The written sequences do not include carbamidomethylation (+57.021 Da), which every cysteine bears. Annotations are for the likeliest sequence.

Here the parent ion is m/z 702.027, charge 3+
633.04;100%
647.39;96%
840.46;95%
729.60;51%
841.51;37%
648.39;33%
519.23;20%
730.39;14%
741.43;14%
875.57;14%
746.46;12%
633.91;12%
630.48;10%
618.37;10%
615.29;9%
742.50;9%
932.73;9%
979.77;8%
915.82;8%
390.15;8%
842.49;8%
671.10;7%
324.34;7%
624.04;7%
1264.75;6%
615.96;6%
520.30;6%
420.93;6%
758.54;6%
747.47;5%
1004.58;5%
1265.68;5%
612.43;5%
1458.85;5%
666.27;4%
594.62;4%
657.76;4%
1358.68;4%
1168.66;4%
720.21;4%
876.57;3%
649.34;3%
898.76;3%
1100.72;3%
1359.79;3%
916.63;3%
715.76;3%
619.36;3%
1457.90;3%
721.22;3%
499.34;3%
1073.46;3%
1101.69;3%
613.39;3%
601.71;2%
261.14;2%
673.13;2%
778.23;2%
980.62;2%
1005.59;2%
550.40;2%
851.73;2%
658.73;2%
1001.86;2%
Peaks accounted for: {"324.34": "y5^2+", "420.93": "b8^2+", "499.34": "b5", "550.40": "y4", "612.43": "b6", "615.29": "b11^2+", "630.48": "y5-NH3", "633.04": "y10^2+", "647.39": "y5", "648.39": "y5 13C", "729.60": "b13^2+", "741.43": "b7", "742.50": "b7 13C", "746.46": "y6", "747.47": "y6 13C", "840.46": "b8", "841.51": "b8 13C", "875.57": "y7", "876.57": "y7 13C", "915.82": "b16^2+", "979.77": "b17^2+", "1004.58": "y8", "1005.59": "y8 13C", "1100.72": "b10", "1101.69": "b10 13C", "1264.75": "y10", "1265.68": "y10 13C", "1358.68": "b12", "1359.79": "b12 13C", "1457.90": "b13"}
Likeliest peptide: RGDLGLEVPYEEVPFQQK [very high]
PTMs: none; Cleavages seen: 11 of 17; Protein: Pyruvate kinase (pyk, Q601E7); Residues: 254-271; Measured neutral mass: 2103.059 Da; Order taken from the database: R1-G5, P9-Y10, F15-Q16

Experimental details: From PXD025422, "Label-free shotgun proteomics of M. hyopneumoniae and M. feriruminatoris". The study's record names Mesomycoplasma hyopneumoniae 232 and Mycoplasma feriruminatoris. Experimental condition: strain: 232; material: cells; medium: Hayflick medium without glucose with 0.5% sodium pyruvate; time: 48 h growth. Protease for the digest: trypsin. Which instrument and fragmentation? LTQ Orbitrap Velos and CID. Fragment masses are of low resolution, good to about 0.5 m/z.